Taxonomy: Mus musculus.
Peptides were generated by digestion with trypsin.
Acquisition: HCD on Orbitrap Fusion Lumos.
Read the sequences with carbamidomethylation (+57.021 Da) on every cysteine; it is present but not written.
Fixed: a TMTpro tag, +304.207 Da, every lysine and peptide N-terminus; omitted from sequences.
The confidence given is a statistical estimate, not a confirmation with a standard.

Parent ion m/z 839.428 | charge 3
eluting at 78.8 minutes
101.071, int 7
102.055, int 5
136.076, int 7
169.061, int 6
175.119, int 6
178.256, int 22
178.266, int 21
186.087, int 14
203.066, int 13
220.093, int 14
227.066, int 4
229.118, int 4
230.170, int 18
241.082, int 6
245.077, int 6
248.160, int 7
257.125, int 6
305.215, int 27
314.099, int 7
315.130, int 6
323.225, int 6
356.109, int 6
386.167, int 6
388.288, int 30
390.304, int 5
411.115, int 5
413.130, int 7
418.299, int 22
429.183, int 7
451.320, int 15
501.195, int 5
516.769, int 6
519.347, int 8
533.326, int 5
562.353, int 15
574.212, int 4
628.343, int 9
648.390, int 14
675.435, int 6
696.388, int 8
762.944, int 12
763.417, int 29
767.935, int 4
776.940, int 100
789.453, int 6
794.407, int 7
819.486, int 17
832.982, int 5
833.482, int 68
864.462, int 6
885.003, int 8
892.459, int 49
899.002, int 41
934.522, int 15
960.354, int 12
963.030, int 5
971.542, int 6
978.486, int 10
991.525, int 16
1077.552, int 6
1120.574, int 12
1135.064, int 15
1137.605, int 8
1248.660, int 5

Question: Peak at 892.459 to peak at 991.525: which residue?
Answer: Gap: 99.066 | Match: valine (V) | Residue mass: 99.068

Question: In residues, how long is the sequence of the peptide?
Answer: Residue count: 17.

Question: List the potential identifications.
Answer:
1. LTEDEVEKLMAGQEDSN | 0.99

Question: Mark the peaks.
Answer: y2 (220.09), b1 (418.30), b2 (519.35), b3 (648.39), b4 (763.42), b5 (892.46), b6 (991.53), b7 (1120.57), b8 2+ (776.94), b9 2+ (833.48), b10 2+ (899.00), b11 2+ (934.52), b12 2+ (963.03), y2-NH3 (203.07), y5-H2O (574.21), b8-H2O 2+ (767.94), a1 (390.30), a5 (864.46), internal-GQ (186.09), internal-ED-H2O (227.07), internal-EV (229.12), internal-ED (245.08), internal-AGQ (257.13), internal-GQE (315.13), internal-AGQE (386.17), internal-EK (562.35), internal-EKL (675.44), imm Q (101.07), imm E (102.06), intact tag (305.22)

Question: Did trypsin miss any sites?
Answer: Yes, 1: after K8.

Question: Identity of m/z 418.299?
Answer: mz=418.299; ion=b1; description=the first residue (L), charge 1+

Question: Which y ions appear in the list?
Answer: y2.

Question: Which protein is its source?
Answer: Myosin light chain 3 (Myl3, P09542), residues 173 to 189.